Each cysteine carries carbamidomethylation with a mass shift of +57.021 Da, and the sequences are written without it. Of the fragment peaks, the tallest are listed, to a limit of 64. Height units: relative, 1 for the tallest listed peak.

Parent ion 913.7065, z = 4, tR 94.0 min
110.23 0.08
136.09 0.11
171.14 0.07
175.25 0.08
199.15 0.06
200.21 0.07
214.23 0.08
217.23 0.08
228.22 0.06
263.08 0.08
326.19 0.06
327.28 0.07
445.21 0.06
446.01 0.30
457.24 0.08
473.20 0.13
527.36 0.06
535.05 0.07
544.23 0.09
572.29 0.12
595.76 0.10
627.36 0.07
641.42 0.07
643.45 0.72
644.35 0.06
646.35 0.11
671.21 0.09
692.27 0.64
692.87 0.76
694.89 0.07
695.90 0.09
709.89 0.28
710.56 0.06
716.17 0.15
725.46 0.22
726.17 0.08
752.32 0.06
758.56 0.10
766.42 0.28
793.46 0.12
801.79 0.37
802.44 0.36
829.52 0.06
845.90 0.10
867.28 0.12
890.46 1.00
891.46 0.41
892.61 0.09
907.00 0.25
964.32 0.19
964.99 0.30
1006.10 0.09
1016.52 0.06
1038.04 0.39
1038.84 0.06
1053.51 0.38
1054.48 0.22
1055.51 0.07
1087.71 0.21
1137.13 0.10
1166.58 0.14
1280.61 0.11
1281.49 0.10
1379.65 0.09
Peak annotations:
175.25: y1+ +R
646.35: y6+
793.46: y7+ +F
890.46: y8+ +P
446.01: y8++
1053.51: y9+ +Y
527.36: y9++
1166.58: y10+ +L
1280.61: y11+ +N
1379.65: y12+ +V
214.23: b2+ +RG
457.24: b4+ +QD
572.29: b5+ +D
709.89: b12++
766.42: b13++ +I
801.79: b14++ +A
907.00: b16++ +PI
964.32: b17++ +D
1038.04: b18++ +M[+15.9949]
692.27: b18+++
1087.71: b19++ +V
725.46: b19+++
1137.13: b20++ +V
758.56: b20+++
867.28: b23+++ +VNL
228.22: y2-H2O+
327.28: y3-H2O+
544.23: a5+
643.45: b17+++ or b6+
136.09: Y immonium
891.46: y8+ isotope
1054.48: y9+ isotope
Possible identities: {"RGQDDAIMEQHHIAPIDM[+15.9949]VVVNLYPFAETVAR": 0.99}
Modified residues: oxidation on M18
Formula: C160H251N45O49S2
Precursor error: -0.1 ppm
Intensity explained: 67%
Backbone bonds with an ion: 18 of 31
Measured neutral mass: 3650.797 Da

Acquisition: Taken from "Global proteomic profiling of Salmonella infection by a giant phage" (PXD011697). Species sampled: Salmonella phage SPN3US. Experimental condition: material: cells; medium: M9CA medium with glucose. Peptides were produced with trypsin as the protease. The instrument used was Orbitrap Fusion Lumos. Fragments were measured at unit resolution, so match them within 0.5 m/z.